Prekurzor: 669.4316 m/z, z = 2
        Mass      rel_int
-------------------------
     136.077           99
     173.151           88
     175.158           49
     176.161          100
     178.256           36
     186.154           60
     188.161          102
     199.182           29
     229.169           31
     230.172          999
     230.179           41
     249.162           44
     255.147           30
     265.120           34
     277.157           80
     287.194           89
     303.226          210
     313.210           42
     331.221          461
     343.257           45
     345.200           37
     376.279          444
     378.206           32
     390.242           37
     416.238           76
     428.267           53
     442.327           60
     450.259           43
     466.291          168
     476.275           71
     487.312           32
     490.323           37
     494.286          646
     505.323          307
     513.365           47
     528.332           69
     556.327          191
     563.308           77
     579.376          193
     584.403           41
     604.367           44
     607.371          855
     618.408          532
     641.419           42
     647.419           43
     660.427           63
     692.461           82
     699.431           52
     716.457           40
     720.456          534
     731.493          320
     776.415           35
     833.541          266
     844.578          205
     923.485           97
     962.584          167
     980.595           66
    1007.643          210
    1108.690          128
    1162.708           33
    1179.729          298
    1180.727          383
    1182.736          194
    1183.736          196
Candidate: [TMT6plex]-TYLILEK[TMT6plex] (very high, 99%)
PTMs: a TMT 6/10/11-plex tag on the N-terminus and a TMT 6/10/11-plex tag on K7
Molecular formula: C58[13C]8H110N10[15N]2O16
Theoretical neutral mass: 1336.8372 Da
Explained intensity: 69%
Bonds covered: 6 of 6
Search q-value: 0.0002
Protein: histidine kinase (Dhaf_1339, B8G277)
Protein positions: 282-288
Stretches of unproven order: none
Peak labels:
m/z 230.17: cleaved tag
m/z 607.37: b3
m/z 494.29: b2
m/z 720.46: b4
m/z 618.41: y3
m/z 331.22: b1
m/z 376.28: y1
m/z 731.49: y4
m/z 505.32: y2
m/z 833.54: b5
m/z 1007.64: y6
m/z 303.23: a1
m/z 844.58: y5
m/z 579.38: a3
m/z 466.29: a2
m/z 962.58: b6
m/z 136.08: immonium Y
m/z 692.46: a4
m/z 277.16: int. YL
m/z 476.28: b2-H2O
m/z 660.43: p-H2O²⁺
m/z 249.16: int. YL-CO
m/z 390.24: int. YLI
m/z 487.31: y2-H2O

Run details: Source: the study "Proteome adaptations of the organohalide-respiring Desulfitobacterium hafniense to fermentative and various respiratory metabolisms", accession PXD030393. Sample source (organism): Desulfitobacterium hafniense DCB-2. Enzyme used for proteolysis: trypsin. Spectra were acquired by HCD fragmentation; the instrument was Orbitrap Fusion Lumos.